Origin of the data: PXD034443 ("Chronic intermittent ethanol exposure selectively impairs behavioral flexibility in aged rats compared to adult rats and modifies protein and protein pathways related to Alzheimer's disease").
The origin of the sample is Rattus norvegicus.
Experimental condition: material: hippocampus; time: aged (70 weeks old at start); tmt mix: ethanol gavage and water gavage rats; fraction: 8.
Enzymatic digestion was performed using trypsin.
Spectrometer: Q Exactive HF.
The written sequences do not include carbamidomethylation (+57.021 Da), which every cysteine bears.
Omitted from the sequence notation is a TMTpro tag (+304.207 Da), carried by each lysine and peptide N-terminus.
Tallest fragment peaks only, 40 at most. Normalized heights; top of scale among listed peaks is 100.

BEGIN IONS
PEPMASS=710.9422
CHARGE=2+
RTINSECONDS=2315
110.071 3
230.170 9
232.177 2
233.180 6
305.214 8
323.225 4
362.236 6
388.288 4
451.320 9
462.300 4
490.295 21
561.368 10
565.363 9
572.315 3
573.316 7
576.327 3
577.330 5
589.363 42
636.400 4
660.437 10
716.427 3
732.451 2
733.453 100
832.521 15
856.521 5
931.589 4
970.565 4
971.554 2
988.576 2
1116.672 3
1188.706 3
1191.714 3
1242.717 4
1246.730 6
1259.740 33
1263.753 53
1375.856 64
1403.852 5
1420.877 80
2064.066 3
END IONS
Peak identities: 451.320 -> y1 +K; 565.363 -> y2 +N; 636.400 -> y3 +A; 733.453 -> y4 +P; 832.521 -> y5 +V; 931.589 -> y6 +V; 362.236 -> b1 +G; 490.295 -> b2 +Q; 589.363 -> b3 +V; 856.521 -> b6 +VPA; 970.565 -> b7 +N; 716.427 -> y4-NH3; 462.300 -> a2; 561.368 -> a3; 1420.877 -> parent; 305.214 -> intact tag
Possible identities:
1. GQVVPANK (prob. 0.99)
Modifications: only the fixed ones | Molecular formula: C51[13C]14H111N13[15N]4O17 | Calculated monoisotopic mass: 1419.8695 Da | Precursor mass error: +0.2 ppm | Backbone bonds with an ion: 7 of 7 | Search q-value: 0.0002 | Taxon: Rattus norvegicus | Order not fixed by the main ion series: none